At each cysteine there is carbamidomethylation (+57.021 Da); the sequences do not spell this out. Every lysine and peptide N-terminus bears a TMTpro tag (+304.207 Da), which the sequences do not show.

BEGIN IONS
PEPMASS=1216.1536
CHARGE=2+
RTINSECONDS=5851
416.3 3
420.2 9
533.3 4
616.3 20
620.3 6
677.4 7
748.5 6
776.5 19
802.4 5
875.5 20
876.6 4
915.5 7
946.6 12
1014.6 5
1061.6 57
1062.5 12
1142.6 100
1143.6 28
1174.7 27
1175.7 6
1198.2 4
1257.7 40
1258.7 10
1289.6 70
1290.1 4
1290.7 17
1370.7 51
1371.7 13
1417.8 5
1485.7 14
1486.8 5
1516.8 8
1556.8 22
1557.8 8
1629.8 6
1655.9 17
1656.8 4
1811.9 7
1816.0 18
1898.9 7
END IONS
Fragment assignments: 416.3 (y4); 616.3 (y6 +AE); 802.4 (y8 +AD); 915.5 (y9 +L); 1014.6 (y10 +V); 1142.6 (y12 +GA); 1257.7 (y13 +D); 1370.7 (y14 +I); 1485.7 (y15 +D); 1556.8 (y16 +A); 1655.9 (y17 +V); 1811.9 (y19 +GV); 1898.9 (y20 +S); 420.2 (b1 +D); 533.3 (b2 +L); 620.3 (b3 +S); 677.4 (b4 +G); 776.5 (b5 +V); 875.5 (b6 +V); 946.6 (b7 +A); 1061.6 (b8 +D); 1174.7 (b9 +I); 1289.6 (b10 +D); 1417.8 (b12 +GA); 1516.8 (b13 +V); 1629.8 (b14 +L); 1816.0 (b16 +AD); 748.5 (a5); 876.6 (b6 13C); 1062.5 (b8 13C); 1143.6 (y12 13C); 1175.7 (b9 13C); 1258.7 (y13 13C); 1371.7 (y14 13C); 1486.8 (y15 13C); 1557.8 (y16 13C); 1656.8 (y17 13C)
Proposed sequence: DLSGVVADIDGAVLADAEALGR, probability 99%
Modified residues: only the fixed ones; Molecular formula: C98[13C]7H176N26[15N]2O37; Theoretical neutral mass: 2430.2927 Da; Mass error: -0.0 ppm; Explained intensity: 96%; Bonds covered: 15 of 21; Taxon: Streptomyces formicae; Measured neutral mass: 2430.293 Da

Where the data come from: The sample was taken from Streptomyces formicae. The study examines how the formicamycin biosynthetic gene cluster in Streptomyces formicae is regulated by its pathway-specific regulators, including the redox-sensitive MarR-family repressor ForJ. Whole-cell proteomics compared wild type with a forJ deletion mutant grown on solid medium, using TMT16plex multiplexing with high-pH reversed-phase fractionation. Experimental condition: material: whole-cell biomass; medium: SFM agar; time: 5 days growth. Enzyme: trypsin. Instrument and fragmentation method: Orbitrap Eclipse, CID. MS2 resolution: low (0.5 m/z tolerance).